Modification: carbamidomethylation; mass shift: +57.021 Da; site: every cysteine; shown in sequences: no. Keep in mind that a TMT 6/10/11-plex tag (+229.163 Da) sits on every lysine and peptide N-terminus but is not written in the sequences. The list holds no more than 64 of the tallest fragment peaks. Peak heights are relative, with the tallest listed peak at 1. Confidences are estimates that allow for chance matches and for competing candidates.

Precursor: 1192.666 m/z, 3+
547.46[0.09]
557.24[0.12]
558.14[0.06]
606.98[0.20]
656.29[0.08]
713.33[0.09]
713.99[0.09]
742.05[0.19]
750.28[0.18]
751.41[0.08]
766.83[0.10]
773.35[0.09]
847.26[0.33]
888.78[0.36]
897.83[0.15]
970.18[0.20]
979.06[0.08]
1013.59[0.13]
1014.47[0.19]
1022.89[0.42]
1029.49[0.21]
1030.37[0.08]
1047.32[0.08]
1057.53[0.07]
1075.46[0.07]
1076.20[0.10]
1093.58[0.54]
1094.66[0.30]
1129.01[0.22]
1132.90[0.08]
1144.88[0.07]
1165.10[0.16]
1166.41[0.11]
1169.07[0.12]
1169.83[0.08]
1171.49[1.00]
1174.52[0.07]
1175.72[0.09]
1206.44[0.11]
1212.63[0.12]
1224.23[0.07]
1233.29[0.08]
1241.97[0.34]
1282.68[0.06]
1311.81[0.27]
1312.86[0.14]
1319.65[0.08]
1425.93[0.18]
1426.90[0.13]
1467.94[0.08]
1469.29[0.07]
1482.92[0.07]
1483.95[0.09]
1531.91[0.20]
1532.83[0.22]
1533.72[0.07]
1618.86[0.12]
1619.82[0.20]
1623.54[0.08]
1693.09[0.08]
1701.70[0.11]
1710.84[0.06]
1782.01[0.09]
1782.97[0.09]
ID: KADIINVVNGPITYSPDILPM[Oxidation]VGPHQGVR selected as M+1
Estimated confidence: highly likely, 85%
Competing matches: KADIINVVN[Deamidated]GPITYSPDILPM[Oxidation]VGPHQGVR (less likely, 10%)
The 1 Da shift has two readings: isotope or deamidation.
Modifications: oxidation on M21
Calculated monoisotopic mass: 3573.9747 Da
Bonds covered: 14 of 28
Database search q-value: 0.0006
From protein: Dimethylglycine dehydrogenase, mitochondrial (Dmgdh, Q9DBT9)
Residues: 354-382
Observed mass: 3574.976 Da (M+1 peak)
Order not shown by the fragments: K1-D3, I4-N6, P11-I12, P16-D17, P20-V22, G23-R29
Fragment annotation, assuming the first: 750.28 is y7; 1093.58 is y10; 547.46 is y10++; 1206.44 is y11; 1319.65 is y12; 1531.91 is y14; 766.83 is y14++; 1618.86 is y15; 1782.01 is y16; 1047.32 is y19++; 1132.90 is y21++; 773.35 is b3; 557.24 is b6++; 1212.63 is b7; 606.98 is b7++; 1311.81 is b8; 656.29 is b8++; 1425.93 is b9; 713.33 is b9++; 1482.92 is b10; 742.05 is b10++; 1693.09 is b12; 847.26 is b12++; 897.83 is b13++; 979.06 is b14++; 1022.89 is b15++; 1129.01 is b17++; 1241.97 is b19++; 888.78 is b13-H2O++; 970.18 is b14-H2O++; 1013.59 is b15-H2O++; 751.41 is y7 isotope; 1094.66 is y10 isotope; 1312.86 is b8 isotope; 1426.90 is b9 isotope; 1532.83 is y14 isotope; 1782.97 is y16 isotope

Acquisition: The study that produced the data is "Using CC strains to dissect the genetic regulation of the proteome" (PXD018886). The sample comes from Mus musculus. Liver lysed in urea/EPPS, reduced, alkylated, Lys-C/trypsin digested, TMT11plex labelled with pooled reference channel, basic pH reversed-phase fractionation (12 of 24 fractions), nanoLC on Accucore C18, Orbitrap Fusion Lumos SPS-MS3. Sample conditions: material: liver; strain: Collaborative Cross inbred strains (mixed); mixed: 10 Collaborative Cross mice of both sexes plus pooled reference channel. The digest was prepared with trypsin. Recorded with CID fragmentation (instrument: Orbitrap Fusion Lumos). Fragment tolerance: 0.5 m/z.